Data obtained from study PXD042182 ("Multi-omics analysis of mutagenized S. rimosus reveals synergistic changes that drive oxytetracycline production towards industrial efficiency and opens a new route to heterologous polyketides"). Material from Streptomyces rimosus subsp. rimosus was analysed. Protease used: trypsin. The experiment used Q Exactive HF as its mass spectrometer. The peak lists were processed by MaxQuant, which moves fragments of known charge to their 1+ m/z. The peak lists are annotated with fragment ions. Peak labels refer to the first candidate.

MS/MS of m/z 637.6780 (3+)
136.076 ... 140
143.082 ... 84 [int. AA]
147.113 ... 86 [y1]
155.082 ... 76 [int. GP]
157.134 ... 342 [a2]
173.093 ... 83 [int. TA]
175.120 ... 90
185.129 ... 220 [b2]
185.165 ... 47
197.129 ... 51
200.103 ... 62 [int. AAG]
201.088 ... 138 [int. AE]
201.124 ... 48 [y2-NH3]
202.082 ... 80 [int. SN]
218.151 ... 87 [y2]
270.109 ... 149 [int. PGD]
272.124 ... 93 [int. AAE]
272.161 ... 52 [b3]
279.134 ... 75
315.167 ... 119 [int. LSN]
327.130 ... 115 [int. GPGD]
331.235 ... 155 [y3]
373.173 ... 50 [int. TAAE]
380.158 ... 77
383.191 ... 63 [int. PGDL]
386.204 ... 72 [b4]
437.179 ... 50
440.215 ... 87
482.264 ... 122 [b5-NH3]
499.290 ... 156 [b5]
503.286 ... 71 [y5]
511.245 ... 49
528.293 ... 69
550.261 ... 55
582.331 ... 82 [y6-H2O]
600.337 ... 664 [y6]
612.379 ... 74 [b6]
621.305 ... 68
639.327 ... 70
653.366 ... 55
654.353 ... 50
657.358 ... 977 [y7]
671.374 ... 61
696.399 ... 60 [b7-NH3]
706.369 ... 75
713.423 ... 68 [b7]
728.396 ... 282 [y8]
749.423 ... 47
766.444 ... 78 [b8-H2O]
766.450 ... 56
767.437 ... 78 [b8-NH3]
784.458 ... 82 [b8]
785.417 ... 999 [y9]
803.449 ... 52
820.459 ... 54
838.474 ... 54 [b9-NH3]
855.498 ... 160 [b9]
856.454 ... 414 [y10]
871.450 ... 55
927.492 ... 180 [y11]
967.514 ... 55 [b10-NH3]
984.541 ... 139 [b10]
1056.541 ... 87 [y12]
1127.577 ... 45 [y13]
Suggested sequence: ALSNLLTAAEAAGAGPGDLAK (confidence 99%)
PTMs: none | Formula: C82H139N23O29 | Calculated mass: 1910.0109 Da | Precursor mass error: +0.7 ppm | Intensity explained: 83% | Bonds covered: 18 of 20 | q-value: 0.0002 | Taxon: Streptomyces rimosus | Neutral mass: 1910.012 Da